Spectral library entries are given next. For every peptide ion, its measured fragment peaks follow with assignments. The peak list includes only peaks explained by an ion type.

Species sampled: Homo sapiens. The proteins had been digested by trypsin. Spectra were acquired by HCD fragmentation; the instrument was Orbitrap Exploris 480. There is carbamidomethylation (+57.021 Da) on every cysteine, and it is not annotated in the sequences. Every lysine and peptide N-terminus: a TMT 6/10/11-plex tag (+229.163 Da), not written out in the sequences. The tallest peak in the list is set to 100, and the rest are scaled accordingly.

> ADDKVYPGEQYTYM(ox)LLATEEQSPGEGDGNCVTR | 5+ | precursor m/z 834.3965
* 136.076, 81 "immonium Y"
* 155.082, 19 "internal-PG"
* 175.119, 16 "y1"
* 230.170, 16 "whole tag"
* 276.166, 12 "y2"
* 284.123, 21 "internal-PGE"
* 311.106, 10 "internal-YM(ox)"
* 494.299, 23 "b5²⁺"
* 531.257, 14 "b3"
* 575.829, 100 "b6²⁺"
* 581.250, 50 "y11²⁺"
* 706.330, 47 "y6"
* 717.388, 39 "b9²⁺"
* 717.888, 40 "b9²⁺ 13C"
* 781.418, 61 "b10²⁺"
* 821.357, 14 "y7"
* 862.950, 31 "b11²⁺"
* 878.378, 42 "y8"
* 904.465, 39 "b12-H2O²⁺"
* 913.472, 40 "b12²⁺"
* 995.003, 16 "b13²⁺"
* 995.512, 24 "b13²⁺ 13C"
* 1064.441, 32 "y10"
* 1150.656, 16 "b6"
* 1161.495, 61 "y11"
* 1248.526, 13 "y12"
Confidence: 0.99

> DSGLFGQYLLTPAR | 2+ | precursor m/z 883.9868
* 120.081, 52 "immonium F"
* 136.076, 30 "immonium Y"
* 175.119, 38 "y1"
* 230.170, 100 "whole tag"
* 326.182, 23 "y3-NH3"
* 343.208, 14 "y3"
* 345.196, 20 "b1"
* 489.251, 18 "b3"
* 574.341, 16 "a4"
* 602.331, 28 "b4"
* 749.409, 12 "b5"
* 806.421, 12 "b6"
* 875.475, 12 "parent-NH3²⁺"
* 906.490, 10 "a7"
* 934.481, 42 "b7"
* 1018.558, 9 "y9"
* 1097.557, 17 "b8"
* 1165.636, 12 "y10"
* 1210.634, 12 "b9"
* 1422.771, 18 "y13"
* 1424.778, 13 "b11"
Confidence: 0.99

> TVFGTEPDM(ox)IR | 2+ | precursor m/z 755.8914
* 175.119, 26 "y1"
* 230.170, 100 "whole tag"
* 331.219, 23 "b1"
* 371.239, 30 "y3-CH4SO"
* 430.286, 32 "b2"
* 549.359, 9 "a3"
* 577.355, 9 "b3"
* 583.321, 22 "y5-CH4SO"
* 723.892, 90 "parent-CH4SO²⁺"
* 864.470, 33 "b6"
* 870.431, 8 "y8-CH4SO"
* 1048.545, 9 "a8"
* 1076.547, 21 "b8"
* 1116.572, 13 "y10-CH4SO"
Confidence: 0.99

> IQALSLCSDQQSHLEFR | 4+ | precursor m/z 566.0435
* 110.071, 46 "immonium H"
* 120.081, 30 "immonium F"
* 133.043, 27 "immonium C(cam)"
* 173.128, 19 "internal-LS-CO"
* 175.118, 18 "y1"
* 201.122, 10 "internal-LS"
* 230.171, 27 "whole tag"
* 248.070, 11 "internal-CS"
* 322.188, 24 "y2"
* 343.253, 25 "b1"
* 451.228, 17 "y3"
* 471.315, 47 "b2"
* 514.255, 10 "y8-NH3²⁺"
* 514.355, 16 "a3"
* 542.350, 100 "b3"
* 564.311, 12 "y4"
* 655.435, 22 "b4"
* 724.449, 17 "b5-H2O"
* 742.464, 10 "b5"
* 788.407, 26 "y6"
* 916.465, 18 "y7"
* 1044.510, 13 "y8"
* 1159.558, 14 "y9"
Confidence: 0.99

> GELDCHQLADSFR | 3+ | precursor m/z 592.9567
* 110.071, 100 "immonium H"
* 112.087, 6 "immonium R-NH3"
* 120.081, 19 "immonium F"
* 133.043, 15 "immonium C(cam)"
* 158.092, 6 "y1-NH3"
* 175.119, 29 "y1"
* 230.170, 68 "whole tag"
* 266.123, 6 "internal-HQ"
* 409.218, 30 "y3"
* 416.235, 16 "b2"
* 524.248, 6 "y4"
* 529.326, 8 "b3"
* 535.251, 8 "b7²⁺"
* 595.289, 15 "y5"
* 644.345, 65 "b4"
* 708.363, 31 "y6"
* 776.382, 18 "a5"
* 804.373, 28 "b5"
* 819.403, 14 "y7-NH3"
* 836.431, 17 "y7"
Confidence: 0.99